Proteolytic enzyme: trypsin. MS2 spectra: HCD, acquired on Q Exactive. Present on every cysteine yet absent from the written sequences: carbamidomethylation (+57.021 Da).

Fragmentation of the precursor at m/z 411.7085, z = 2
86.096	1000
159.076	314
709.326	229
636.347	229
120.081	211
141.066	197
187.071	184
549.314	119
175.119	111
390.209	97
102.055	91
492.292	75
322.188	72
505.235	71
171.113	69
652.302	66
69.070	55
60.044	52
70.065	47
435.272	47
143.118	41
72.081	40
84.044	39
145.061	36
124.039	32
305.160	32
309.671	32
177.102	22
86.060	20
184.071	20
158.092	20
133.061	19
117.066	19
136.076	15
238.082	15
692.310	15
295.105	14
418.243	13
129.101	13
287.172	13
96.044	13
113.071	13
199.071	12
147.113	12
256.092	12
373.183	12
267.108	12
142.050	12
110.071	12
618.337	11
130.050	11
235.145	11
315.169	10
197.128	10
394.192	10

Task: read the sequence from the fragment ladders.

With a charge of 2+, the precursor at m/z 411.7085 amounts to 821.402 Da as a neutral molecule.

From the C-terminus, the y series, with water plus one proton (19.018) as its origin:
y1 175.119: +156.101 = R
y2 322.188: +147.069 = F
y3 435.272: +113.084 = L/I
y4 492.292: +57.020 = G
y5 549.314: +57.022 = G
y6 636.347: +87.033 = S
Subtract the last y ion from the whole peptide (MH+): 186.06 = a gap that fits W, or A + D, or E + G (order open)

What the steps support is <186.06>SGGLFR; they leave the rest open. Mass does not tell L from I, so L stands for either.

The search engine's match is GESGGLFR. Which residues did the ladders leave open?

186.06: GE, 186.064 by calculation
Its calculated mass is 821.403 Da, and the precursor gives 821.402.

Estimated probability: 0.99
Peak identities:
m/z 175.119: y1
m/z 322.188: y2
m/z 435.272: y3
m/z 492.292: y4
m/z 549.314: y5
m/z 636.347: y6
m/z 187.071: b2
m/z 158.092: y1-NH3
m/z 305.160: y2-NH3
m/z 418.243: y3-NH3
m/z 618.337: y6-H2O
m/z 309.671: y6-H2O++
m/z 256.092: b3-H2O
m/z 159.076: a2
m/z 117.066: internal SG-CO
m/z 143.118: internal GL-CO
m/z 145.061: internal SG
m/z 171.113: internal GL
m/z 315.169: internal SGGL
m/z 60.044: imm S
m/z 84.044: imm E-H2O
m/z 86.096: imm L/I
m/z 102.055: imm E
m/z 120.081: imm F